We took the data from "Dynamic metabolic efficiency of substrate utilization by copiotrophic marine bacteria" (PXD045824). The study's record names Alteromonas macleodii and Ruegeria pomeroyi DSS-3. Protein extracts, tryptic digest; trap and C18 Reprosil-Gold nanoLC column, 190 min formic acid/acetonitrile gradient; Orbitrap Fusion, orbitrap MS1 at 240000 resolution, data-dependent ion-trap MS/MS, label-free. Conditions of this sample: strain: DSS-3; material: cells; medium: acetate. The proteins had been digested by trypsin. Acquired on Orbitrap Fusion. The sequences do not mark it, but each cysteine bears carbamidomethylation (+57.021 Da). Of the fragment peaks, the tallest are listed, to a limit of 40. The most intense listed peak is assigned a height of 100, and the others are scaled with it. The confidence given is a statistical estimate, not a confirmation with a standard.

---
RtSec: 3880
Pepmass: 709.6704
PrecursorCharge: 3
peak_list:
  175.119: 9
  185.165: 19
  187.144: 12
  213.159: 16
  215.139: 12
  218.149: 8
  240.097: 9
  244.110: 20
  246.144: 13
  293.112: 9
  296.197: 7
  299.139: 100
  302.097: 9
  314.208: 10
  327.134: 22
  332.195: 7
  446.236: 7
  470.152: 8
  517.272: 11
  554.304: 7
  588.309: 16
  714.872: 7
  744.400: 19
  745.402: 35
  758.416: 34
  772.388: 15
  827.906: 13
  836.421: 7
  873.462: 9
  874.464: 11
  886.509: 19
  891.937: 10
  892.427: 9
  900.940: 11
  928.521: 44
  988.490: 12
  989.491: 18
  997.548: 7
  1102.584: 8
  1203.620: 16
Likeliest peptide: YYEQDDADLQKGLAANNAK
Match confidence: secure
Alternatives: n/a
Precursor error: -1.1 ppm
Backbone bonds with an ion: 11 of 18
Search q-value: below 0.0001
Protein's organism: Ruegeria pomeroyi
Measured neutral mass: 2125.989 Da
Ions assigned:
mz,ion
218.149,y2
293.112,internal YE
299.139,a2
302.097,internal DDA
327.134,b2
332.195,y3
446.236,y4
517.272,y5
588.309,y6
714.872,y14^2
758.416,y8
772.388,y15^2
827.906,y16-17^2
836.421,y16^2
886.509,y9
891.937,y17-18^2
892.427,y17-17^2
900.940,y17^2
997.548,y10-17